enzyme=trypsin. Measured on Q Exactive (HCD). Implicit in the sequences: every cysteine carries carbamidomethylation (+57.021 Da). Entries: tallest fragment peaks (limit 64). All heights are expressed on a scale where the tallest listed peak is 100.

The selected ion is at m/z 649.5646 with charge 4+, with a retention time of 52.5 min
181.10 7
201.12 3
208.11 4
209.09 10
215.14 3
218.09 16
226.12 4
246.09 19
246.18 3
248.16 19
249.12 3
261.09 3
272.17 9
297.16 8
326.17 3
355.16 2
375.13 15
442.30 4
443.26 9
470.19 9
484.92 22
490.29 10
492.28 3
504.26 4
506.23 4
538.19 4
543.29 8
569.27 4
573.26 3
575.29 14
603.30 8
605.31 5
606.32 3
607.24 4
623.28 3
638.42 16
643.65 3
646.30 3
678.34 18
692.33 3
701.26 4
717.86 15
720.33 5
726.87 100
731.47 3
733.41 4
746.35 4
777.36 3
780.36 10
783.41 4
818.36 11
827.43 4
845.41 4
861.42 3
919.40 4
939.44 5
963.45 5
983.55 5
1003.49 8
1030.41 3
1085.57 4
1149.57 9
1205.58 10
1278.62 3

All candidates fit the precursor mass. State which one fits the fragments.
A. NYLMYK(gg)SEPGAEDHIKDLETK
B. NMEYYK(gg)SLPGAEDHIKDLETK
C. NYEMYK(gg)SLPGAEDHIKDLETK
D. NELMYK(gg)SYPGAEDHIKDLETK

NMEYYK(gg)SLPGAEDHIKDLETK, listed as B. b and y ion matches: 9 for A, 14 for B, 12 for C and 9 for D.

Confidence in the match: 99%
Annotated peaks:
201.12 int SL
218.09 a2
226.12 int PGA
246.09 b2
248.16 y2
261.09 int ME
355.16 int PGAE
375.13 b3
443.26 int K(gg)SL
470.19 int PGAED
484.92 y13^3+
490.29 y4
492.28 y8^2+
538.19 b4
569.27 int YYK(gg)
605.31 y5
606.32 int YK(gg)SL
607.24 int PGAEDH
678.34 y12^2+
701.26 b5
717.86 y13-18^2+
726.87 y13^2+
733.41 y6
783.41 y14^2+
983.55 y8